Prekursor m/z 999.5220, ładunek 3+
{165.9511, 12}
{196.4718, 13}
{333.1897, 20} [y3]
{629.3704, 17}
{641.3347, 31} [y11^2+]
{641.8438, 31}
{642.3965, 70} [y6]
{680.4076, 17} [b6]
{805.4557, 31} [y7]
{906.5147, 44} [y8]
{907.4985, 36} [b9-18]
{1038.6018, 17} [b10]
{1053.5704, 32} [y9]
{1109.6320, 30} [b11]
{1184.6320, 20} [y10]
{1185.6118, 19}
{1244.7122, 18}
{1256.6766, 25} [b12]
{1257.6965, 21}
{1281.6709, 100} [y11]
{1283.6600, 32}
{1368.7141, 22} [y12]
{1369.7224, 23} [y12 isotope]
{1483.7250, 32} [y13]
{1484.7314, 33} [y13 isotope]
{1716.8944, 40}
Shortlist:
  VDRLPVGSTIAFSGLDSPMFTYPLVGTR 90%
Mods: none
Precursor mass error: -1.2 ppm
Explained intensity: 74%
Backbone bonds with an ion: 13 of 27
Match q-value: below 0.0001
Organism: Ferrimicrobium acidiphilum
Precursor neutral mass: 2995.544 Da
Peptide ends: one end was not made by the enzyme

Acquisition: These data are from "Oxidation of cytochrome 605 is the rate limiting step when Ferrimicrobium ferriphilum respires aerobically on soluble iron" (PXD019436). Species of origin: Ferrimicrobium acidiphilum DSM 19497. Proteins were subjected to digestion with trypsin. Which instrument and fragmentation? Orbitrap Fusion and HCD.